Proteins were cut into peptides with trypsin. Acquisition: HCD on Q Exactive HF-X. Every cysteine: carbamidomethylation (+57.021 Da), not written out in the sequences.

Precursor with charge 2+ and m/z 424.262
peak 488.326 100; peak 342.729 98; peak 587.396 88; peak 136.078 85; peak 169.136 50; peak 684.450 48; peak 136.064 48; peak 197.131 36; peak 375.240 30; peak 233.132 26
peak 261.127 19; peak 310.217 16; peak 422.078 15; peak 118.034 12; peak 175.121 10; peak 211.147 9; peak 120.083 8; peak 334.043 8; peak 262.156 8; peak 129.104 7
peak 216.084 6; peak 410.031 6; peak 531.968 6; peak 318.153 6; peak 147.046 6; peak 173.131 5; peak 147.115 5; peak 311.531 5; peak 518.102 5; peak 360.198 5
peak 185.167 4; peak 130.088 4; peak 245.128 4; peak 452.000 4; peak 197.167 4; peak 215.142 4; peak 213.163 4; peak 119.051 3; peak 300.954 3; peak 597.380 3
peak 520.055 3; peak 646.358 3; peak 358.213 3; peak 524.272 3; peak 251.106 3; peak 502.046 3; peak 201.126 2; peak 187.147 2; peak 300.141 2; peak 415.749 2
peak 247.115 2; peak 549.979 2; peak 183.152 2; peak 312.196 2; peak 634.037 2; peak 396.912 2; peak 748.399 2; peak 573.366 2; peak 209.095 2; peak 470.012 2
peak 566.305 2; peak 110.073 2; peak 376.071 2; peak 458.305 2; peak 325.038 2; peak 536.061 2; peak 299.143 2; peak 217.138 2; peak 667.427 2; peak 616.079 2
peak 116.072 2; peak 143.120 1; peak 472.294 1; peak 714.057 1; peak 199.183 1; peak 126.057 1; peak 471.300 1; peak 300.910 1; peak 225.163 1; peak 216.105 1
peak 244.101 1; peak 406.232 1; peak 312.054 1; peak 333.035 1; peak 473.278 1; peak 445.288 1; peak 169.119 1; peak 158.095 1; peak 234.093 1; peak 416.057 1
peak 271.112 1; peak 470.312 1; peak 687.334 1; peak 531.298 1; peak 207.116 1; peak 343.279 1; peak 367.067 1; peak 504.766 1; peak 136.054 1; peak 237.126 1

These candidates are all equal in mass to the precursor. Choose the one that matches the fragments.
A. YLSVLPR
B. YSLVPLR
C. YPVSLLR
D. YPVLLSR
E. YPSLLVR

Choice D (YPVLLSR).

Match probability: 0.99
Matched peaks: {"175.121": "y1", "262.156": "y2", "375.240": "y3", "488.326": "y4", "587.396": "y5", "684.450": "y6", "342.729": "y6^2+", "261.127": "b2", "360.198": "b3", "473.278": "b4", "158.095": "y1-NH3", "245.128": "y2-NH3", "358.213": "y3-NH3", "470.312": "y4-H2O", "471.300": "y4-NH3", "667.427": "y6-NH3", "233.132": "a2", "445.288": "a4", "415.749": "precursor-NH3^2+", "169.136": "int(PV-CO)", "173.131": "int(LS-CO)", "185.167": "int(VL-CO)", "197.131": "int(PV)", "201.126": "int(LS)", "213.163": "int(VL)", "310.217": "int(PVL)", "136.078": "Imm-Y"}